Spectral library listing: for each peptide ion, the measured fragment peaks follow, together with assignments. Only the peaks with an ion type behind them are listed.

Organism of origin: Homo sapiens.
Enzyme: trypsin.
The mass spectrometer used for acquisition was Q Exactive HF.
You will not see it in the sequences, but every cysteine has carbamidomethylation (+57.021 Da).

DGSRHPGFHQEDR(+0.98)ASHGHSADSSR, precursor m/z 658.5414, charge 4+
- 654.54 100.0 (prec-NH3 4+ 13C)
- 654.29 88.8 (prec-NH3 4+)
- 622.28 54.1 (y6)
- 349.18 43.2 (y3)
- 553.25 42.5 (b5)
- 816.36 35.1 (y8)
- 630.04 32.8 (y23 4+ 13C)
- 854.39 29.8 (b8)
- 496.23 29.8 (b9 2+)
- 556.25 29.0 (y11 2+)
- 630.29 28.0 (y23 4+ 13C2)
- 629.79 27.9 (y23 4+)
- 408.68 26.6 (y8 2+)
- 759.34 24.5 (y7)
- 535.25 24.4 (y5)
- 693.97 22.4 (y19 3+ 13C)
- 560.26 22.2 (b10 2+)
- 380.17 21.2 (y7 2+)
- 625.28 19.8 (b11 2+ 13C)
- 682.29 19.0 (b12 2+)
- 654.04 18.4 (prec-H2O 4+)
- 739.33 18.2 (y20 3+)
- 693.64 15.9 (y19 3+)
- 477.21 15.7 (y9 2+)
- 416.19 14.1 (b4)
- 624.78 13.9 (b11 2+)
- 812.34 12.7 (y15-NH3 2+)
- 748.32 11.6 (y14-NH3 2+)
- 820.86 10.8 (y15 2+)
- 593.26 10.7 (y16 3+)
- 756.83 10.4 (y14 2+)
- 991.45 10.3 (b9)
- 826.40 8.9 (a8)
- 520.73 8.8 (y10 2+)
- 707.32 8.5 (b7)
- 761.66 8.0 (b21 3+)
- 464.21 7.7 (y4)
- 399.68 7.5 (y8-H2O 2+)
- 692.30 7.1 (y13 2+)
- 670.63 6.8 (b18 3+)
- 354.17 6.4 (b7 2+)
- 1040.45 6.3 (y10)
- 634.79 6.2 (y12 2+)
P(correct): 90%

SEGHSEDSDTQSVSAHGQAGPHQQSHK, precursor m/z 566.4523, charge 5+
- 552.61 100.0 (y16 3+)
- 944.32 89.9 (b9)
- 735.36 76.0 (y14 2+)
- 217.08 70.0 (b2)
- 742.26 68.0 (b7)
- 587.79 57.8 (y11 2+)
- 656.32 53.8 (y12 2+)
- 195.09 48.8 (internal GH)
- 490.57 48.0 (y14 3+)
- 411.16 45.3 (b4)
- 230.11 40.3 (internal TQ)
- 282.12 39.5 (internal GHS)
- 225.10 37.7 (internal HS)
- 226.12 35.4 (internal AGP)
- 627.24 35.4 (b6)
- 829.29 33.2 (b8)
- 828.41 32.8 (y16 2+)
- 383.17 31.2 (a4)
- 523.60 30.2 (y15 3+)
- 199.07 29.6 (b2-H2O)
- 523.19 29.1 (b10 2+)
- 203.07 28.3 (internal DS)
- 498.19 27.5 (b5)
- 437.89 27.3 (y12 3+)
- 811.28 26.2 (b8-H2O)
- 926.31 24.3 (b9-H2O)
- 514.19 23.4 (b10-H2O 2+)
- 1027.36 22.0 (b10-H2O)
- 216.10 21.9 (internal QS)
- 691.84 21.7 (y13 2+)
- 563.05 20.6 (prec-NH3 5+)
- 264.11 20.3 (internal GHS-H2O)
- 784.89 20.1 (y15 2+)
- 647.31 18.5 (y12-H2O 2+)
- 724.26 18.3 (b7-H2O)
- 1045.37 18.3 (b10)
- 472.66 17.9 (b9 2+)
- 198.09 17.4 (internal QS-H2O)
- 764.37 16.8 (y6)
- 609.23 16.8 (b6-H2O)
- 284.17 16.2 (y2)
- 209.10 15.6 (internal AH)
- 989.49 15.3 (y9)
- 563.25 15.2 (prec-NH3 5+ 13C)
- 918.46 15.1 (y8)
- 296.14 14.4 (internal SAH)
- 371.64 13.6 (b7 2+)
- 371.21 13.6 (y3)
P(correct): 99%

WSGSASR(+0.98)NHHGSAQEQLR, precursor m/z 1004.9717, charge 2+
- 888.45 100.0 (y8)
- 1025.51 94.9 (y9)
- 996.46 81.4 (prec-NH3 2+)
- 1276.62 68.9 (y11)
- 1162.57 56.3 (y10)
- 175.12 43.1 (y1)
- 416.26 25.8 (y3)
- 831.43 16.1 (y7)
- 159.09 14.4 (imm(W))
- 744.40 13.1 (y6)
- 995.97 12.2 (prec-H2O 2+)
- 1121.49 11.3 (b10)
- 545.30 11.1 (y4)
- 673.36 10.2 (y5)
- 967.41 9.4 (b9-NH3)
- 489.21 9.1 (b5)
- 303.13 9.0 (internal SGSA)
- 1259.58 8.8 (y11-NH3)
- 288.20 6.9 (y2)
- 638.81 6.9 (y11 2+)
- 471.20 6.3 (b5-H2O)
- 760.87 6.0 (y13 2+)
- 868.42 5.9 (y16 2+)
- 274.12 5.7 (b2)
- 1104.46 5.7 (b10-NH3)
- 1008.49 4.8 (y9-NH3)
- 1503.72 4.6 (y13-NH3)
- 461.21 4.4 (a5)
- 418.17 4.2 (b4)
- 195.09 4.1 (internal HG)
- 1520.74 3.4 (y13)
- 158.09 3.1 (y1-NH3)
P(correct): 90%